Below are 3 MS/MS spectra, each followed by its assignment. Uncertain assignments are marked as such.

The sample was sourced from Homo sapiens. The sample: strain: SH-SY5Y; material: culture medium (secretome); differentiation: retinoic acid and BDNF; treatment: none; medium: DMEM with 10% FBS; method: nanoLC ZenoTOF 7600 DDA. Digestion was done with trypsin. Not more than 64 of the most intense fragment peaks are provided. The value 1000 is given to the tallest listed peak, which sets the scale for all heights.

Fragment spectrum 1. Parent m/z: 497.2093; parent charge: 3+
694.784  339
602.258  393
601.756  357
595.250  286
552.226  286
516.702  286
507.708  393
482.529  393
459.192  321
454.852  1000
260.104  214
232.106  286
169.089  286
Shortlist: unidentified

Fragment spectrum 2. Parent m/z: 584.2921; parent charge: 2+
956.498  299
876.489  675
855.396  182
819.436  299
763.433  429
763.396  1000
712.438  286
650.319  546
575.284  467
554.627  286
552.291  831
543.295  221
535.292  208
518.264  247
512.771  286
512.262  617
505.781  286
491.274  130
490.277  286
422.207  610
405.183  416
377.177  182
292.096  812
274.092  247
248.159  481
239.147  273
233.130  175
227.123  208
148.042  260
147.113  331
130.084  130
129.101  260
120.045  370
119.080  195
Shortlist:
- SSVMLLDQM(+15.99)K | possible, 50%
Fragment matches: y1-H2O 129.101, y1-NH3 130.084, y1 147.113, b4 405.183, y3 422.207, b5 518.264, prec-CH4SO++ 552.291, prec-H2O++ 575.284, y5 650.319, y6 763.396

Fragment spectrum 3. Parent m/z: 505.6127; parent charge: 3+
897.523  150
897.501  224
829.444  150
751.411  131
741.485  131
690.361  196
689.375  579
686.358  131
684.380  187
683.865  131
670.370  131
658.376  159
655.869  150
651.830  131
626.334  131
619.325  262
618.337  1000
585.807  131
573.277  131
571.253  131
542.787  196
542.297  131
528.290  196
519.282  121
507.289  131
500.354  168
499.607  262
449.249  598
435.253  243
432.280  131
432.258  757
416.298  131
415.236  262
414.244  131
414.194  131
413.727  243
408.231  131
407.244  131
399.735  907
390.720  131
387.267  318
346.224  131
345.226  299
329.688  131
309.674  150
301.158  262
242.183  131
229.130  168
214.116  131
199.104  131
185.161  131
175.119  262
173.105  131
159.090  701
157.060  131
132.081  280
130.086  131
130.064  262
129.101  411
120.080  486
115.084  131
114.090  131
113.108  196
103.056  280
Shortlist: no peptide assigned